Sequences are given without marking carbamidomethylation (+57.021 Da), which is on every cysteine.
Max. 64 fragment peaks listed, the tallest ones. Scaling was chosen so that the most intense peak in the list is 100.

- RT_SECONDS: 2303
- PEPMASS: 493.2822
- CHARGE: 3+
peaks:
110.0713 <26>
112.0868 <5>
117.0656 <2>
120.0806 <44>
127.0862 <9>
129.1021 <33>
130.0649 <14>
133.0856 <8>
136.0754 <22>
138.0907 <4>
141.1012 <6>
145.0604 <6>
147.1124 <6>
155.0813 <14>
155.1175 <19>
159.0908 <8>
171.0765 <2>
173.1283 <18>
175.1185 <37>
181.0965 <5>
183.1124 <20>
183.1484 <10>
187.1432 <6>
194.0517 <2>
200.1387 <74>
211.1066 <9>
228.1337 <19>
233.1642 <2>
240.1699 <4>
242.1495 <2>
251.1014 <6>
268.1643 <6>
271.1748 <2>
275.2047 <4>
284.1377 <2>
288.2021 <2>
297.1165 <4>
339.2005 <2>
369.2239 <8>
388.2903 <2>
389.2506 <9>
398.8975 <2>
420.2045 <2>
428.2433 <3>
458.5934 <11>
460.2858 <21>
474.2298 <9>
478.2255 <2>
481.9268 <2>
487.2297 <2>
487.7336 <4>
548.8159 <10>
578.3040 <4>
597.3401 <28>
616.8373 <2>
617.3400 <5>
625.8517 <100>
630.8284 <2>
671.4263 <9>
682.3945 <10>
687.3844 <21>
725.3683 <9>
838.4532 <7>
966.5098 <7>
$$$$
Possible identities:
#1 NLGPIQLFYTRR - almost certain
Calculated mass: 1476.8201 Da
Bonds covered: 6 of 11
Protein match: Growth hormone receptor (GHR, P10912)
Location: 78-89
Observed mass: 1476.825 Da
Stretches of unproven order: I5-Q6, L7-R11
Fragment assignments: 112.09 immonium R-NH3 | 120.08 immonium F | 127.09 GP-CO internal | 136.08 immonium Y | 155.08 GP internal | 175.12 y1 | 200.14 a2 | 211.11 b2-NH3 | 228.13 b2 | 242.15 IQ internal | 268.16 LGP internal | 339.20 PIQ internal | 428.24 y6^2 | 548.82 y8^2 | 578.30 y4-NH3 | 597.34 y9^2 | 617.34 y10-NH3^2 | 625.85 y10^2 | 682.39 y11^2 | 725.37 y5-NH3 | 838.45 y6-NH3 | 966.51 y7-NH3

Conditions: Source organism: Homo sapiens. Conditions of this sample: material: urine; clinical group: healthy; extract: protein fraction (ultrafiltration retentate, digested); fraction: fraction 7-9; method: LC-MS/MS, Q Exactive. Acquired with HCD fragmentation.